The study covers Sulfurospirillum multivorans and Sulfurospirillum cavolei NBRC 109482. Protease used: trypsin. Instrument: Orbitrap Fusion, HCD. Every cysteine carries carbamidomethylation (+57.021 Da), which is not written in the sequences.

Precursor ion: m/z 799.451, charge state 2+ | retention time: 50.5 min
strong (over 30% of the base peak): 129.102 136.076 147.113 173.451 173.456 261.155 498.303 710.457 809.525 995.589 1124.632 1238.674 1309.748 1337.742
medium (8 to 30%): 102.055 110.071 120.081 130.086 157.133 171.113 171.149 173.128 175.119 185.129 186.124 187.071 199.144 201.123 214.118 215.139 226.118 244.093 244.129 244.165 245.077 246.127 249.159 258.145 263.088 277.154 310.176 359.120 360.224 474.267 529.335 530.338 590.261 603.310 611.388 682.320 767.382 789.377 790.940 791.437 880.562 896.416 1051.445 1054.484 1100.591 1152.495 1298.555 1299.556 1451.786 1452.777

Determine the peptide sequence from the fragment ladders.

Neutral precursor mass: 1596.887 Da, from m/z 799.451 at charge 2+.

y series from the C-terminal end, starting value H2O + H+ (19.018):
y1 147.113: +128.095 = K
y2 261.155: +114.042 = N
y3 360.224: +99.069 = V
y4 474.267: +114.043 = N
y5 603.310: +129.043 = E
y? 789.377: +186.067 = a gap (could be W, or A + D, or E + G, in either order)
y? 1100.591: +311.214 = a gap, not read here
Mass difference, last y ion to MH+: 497.30 = a gap, not read here

b series, read from the N-terminus, beginning at a proton (1.007):
b? 498.303: +497.296 = a gap, not read here
b? 611.388: +113.085 = L/I
b? 710.457: +99.069 = V
b? 809.525: +99.068 = V
b? 880.562: +71.037 = A
b? 995.589: +115.027 = D
b? 1124.632: +129.043 = E
b? 1238.674: +114.042 = N
b? 1337.742: +99.068 = V
b? 1451.786: +114.044 = N
MH+ - H2O - last b ion: 128.10 = K

Result: <497.296>LVVADENVNK, incomplete where a mass is shown. I and L are not distinguished.

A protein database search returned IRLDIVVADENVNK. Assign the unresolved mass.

497.296 Da is IRLD, whose residues add up to 497.296.
Whole peptide: calculated 1596.884 Da, measured 1596.887.

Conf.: secure
Ions assigned: 102.055 is imm E; 129.102 is y1-18; 130.086 is y1-17; 147.113 is y1; 171.113 is int VA; 171.149 is int VV-28; 186.124 is int NV-28; 187.071 is int AD; 199.144 is int VV; 214.118 is int NV; 244.093 is int EN; 244.129 is y2-17; 245.077 is int DE; 261.155 is y2; 359.120 is int DEN; 360.224 is y3; 474.267 is y4; 498.303 is b4; 603.310 is y5; 611.388 is b5; 710.457 is b6; 789.377 is y7; 790.940 is prec-17(2+); 791.437 is prec-17(2+) 13C; 809.525 is b7; 880.562 is b8; 995.589 is b9; 1100.591 is y10; 1124.632 is b10; 1238.674 is b11; 1309.748 is a12; 1337.742 is b12; 1451.786 is b13; 1452.777 is b13 13C